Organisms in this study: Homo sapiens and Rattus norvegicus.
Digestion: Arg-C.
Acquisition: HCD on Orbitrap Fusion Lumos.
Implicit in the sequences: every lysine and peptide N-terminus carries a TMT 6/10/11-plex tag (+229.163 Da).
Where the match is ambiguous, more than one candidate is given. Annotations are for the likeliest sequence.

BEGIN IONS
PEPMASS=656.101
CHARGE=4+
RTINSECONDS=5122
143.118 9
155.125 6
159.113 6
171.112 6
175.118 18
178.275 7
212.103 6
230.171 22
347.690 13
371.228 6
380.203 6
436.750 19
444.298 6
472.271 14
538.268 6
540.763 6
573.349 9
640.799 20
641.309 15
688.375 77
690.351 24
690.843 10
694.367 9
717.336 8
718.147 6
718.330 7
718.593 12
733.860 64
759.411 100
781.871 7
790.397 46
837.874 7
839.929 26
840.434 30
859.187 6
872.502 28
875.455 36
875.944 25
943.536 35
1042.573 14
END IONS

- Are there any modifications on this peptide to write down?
  No, none.

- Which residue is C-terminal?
  R, arginine.

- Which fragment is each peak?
  175.12 = y1 | 538.27 = y4 | 694.37 = y5 | 347.69 = y5^2+ | 540.76 = y9^2+ | 640.80 = y11^2+ | 733.86 = y13^2+ | 790.40 = y14^2+ | 839.93 = y15^2+ | 875.46 = y16^2+ | 444.30 = b2 | 573.35 = b3 | 688.38 = b4 | 759.41 = b5 | 872.50 = b6 | 943.54 = b7 | 1042.57 = b18^2+ | 781.87 = y14-NH3^2+ | 143.12 = AV-CO internal | 171.11 = AV internal | 371.23 = AVLS internal | 230.17 = cleaved tag | 840.43 = y15^2+ iso1

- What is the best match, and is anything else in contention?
  TIEDAIAVLSVAEEAADRHPER - 0.99